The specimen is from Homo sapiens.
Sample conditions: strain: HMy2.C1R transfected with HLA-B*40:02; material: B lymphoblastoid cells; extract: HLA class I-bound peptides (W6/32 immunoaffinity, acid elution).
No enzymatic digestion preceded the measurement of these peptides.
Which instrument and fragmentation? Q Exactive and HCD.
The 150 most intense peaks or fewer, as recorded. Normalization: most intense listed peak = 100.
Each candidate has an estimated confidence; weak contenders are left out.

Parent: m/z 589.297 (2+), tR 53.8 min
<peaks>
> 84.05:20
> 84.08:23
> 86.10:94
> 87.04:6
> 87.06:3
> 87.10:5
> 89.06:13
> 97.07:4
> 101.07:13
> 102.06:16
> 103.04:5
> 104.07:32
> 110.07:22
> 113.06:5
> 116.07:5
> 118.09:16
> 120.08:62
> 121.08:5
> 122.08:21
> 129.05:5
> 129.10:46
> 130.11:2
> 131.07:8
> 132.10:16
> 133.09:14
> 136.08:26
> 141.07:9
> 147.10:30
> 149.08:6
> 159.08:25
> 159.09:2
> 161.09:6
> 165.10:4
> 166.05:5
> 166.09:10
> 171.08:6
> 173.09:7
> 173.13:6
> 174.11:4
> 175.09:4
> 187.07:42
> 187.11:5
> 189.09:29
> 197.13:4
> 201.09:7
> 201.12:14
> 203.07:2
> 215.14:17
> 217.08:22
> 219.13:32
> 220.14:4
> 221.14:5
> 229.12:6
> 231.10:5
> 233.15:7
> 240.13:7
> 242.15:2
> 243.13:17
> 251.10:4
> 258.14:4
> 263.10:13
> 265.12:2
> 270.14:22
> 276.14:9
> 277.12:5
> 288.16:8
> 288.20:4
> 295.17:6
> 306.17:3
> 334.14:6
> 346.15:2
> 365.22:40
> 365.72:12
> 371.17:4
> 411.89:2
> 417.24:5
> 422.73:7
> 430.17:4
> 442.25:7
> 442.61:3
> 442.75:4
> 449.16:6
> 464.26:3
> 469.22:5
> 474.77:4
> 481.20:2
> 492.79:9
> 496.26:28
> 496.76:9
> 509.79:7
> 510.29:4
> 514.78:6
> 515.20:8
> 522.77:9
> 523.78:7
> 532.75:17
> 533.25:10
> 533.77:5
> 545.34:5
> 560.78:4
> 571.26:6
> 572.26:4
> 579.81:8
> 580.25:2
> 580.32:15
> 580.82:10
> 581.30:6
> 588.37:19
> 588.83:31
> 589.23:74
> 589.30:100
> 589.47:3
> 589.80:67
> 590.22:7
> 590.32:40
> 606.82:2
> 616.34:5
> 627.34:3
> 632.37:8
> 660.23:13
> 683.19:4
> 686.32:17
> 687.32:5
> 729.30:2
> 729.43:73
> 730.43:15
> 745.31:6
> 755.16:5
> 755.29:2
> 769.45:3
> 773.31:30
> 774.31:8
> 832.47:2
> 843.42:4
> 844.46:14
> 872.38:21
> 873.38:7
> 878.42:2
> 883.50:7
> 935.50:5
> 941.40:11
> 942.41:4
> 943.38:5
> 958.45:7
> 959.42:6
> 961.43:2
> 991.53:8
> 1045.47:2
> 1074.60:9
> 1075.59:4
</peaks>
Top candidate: GEFDPSKERL (very high, 99%)
Formula: C51H80N14O18 | Cleavages seen: 9 of 9 | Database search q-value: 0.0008 | Species: Homo sapiens | Observed mass: 1176.579 Da
Marked peaks: 132.10 [y1]; 288.20 [y2]; 417.24 [y3]; 545.34 [y4]; 632.37 [y5]; 729.43 [y6]; 365.22 [y6++]; 844.46 [y7]; 422.73 [y7++]; 991.53 [y8]; 496.26 [y8++]; 560.78 [y9++]; 187.07 [b2]; 334.14 [b3]; 449.16 [b4]; 872.38 [b8-H2O]; 159.08 [a2]; 84.05 [immonium E-H2O]; 84.08 [immonium K-NH3]; 86.10 [immonium L/I]; 102.06 [immonium E]; 120.08 [immonium F]; 87.10 [immonium L/I isotope]; 121.08 [immonium F isotope]; 365.72 [y6++ isotope]; 496.76 [y8++ isotope]; 730.43 [y6 isotope]; 873.38 [b8-H2O isotope]